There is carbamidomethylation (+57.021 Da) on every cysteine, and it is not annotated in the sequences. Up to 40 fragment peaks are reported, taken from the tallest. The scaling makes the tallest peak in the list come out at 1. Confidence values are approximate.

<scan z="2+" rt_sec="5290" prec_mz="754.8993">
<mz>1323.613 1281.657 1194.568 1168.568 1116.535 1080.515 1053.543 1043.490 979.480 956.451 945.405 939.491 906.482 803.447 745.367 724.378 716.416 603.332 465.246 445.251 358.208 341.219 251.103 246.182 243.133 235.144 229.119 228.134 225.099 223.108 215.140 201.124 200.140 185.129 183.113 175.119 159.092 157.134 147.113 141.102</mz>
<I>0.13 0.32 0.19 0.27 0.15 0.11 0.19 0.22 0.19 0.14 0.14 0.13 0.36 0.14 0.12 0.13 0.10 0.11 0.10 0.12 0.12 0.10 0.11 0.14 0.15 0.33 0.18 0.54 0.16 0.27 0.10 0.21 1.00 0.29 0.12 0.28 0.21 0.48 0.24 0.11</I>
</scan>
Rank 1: NILDFPQHVSPNK (prob. 0.99)
PTMs: none
Mass error: +3.8 ppm
Explained intensity: 37%
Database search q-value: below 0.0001
Protein: Thimet oligopeptidase (Thop1, P24155)
Order taken from the database: N1-I2, P6-S10, P11-N12
Assigned peaks:
- 147.113: y1
- 200.140: a2
- 228.134: b2
- 341.219: b3
- 358.208: y3
- 906.482: y8
- 1053.543: y9
- 1168.568: y10
- 1281.657: y11

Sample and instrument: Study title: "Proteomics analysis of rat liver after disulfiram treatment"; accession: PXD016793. Sample from Rattus norvegicus. Experimental condition: strain: Sprague-Dawley; material: liver; treatment: disulfiram; dose: 100 mg/kg body weight; medium: standard diet; time: 12 weeks. Proteolytic enzyme: trypsin. Instrument: Q Exactive, HCD.